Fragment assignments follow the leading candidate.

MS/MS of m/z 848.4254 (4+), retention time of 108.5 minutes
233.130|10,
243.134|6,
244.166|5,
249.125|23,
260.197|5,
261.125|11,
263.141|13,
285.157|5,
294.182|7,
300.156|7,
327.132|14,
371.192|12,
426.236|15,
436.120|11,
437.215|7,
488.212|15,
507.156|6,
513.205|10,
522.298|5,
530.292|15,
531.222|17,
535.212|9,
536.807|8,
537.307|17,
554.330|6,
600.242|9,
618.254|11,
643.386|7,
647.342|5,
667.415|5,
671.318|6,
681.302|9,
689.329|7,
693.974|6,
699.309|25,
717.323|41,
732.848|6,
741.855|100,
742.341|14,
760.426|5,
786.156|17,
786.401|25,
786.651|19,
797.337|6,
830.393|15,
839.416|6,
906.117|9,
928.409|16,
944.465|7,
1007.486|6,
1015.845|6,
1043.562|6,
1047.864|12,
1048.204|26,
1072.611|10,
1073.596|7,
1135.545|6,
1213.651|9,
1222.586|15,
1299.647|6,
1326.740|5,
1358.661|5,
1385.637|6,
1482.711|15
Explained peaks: no ion series assigned
Rank 1: not identified
Observed mass: 3389.672 Da

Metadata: Sample: Nematostella vectensis. Sample conditions: material: whole polyps (3 females pooled); strain: North Carolina population; treatment: control (20 °C, normal conditions). Digest: trypsin. Spectra were acquired by HCD fragmentation; the instrument was Q Exactive.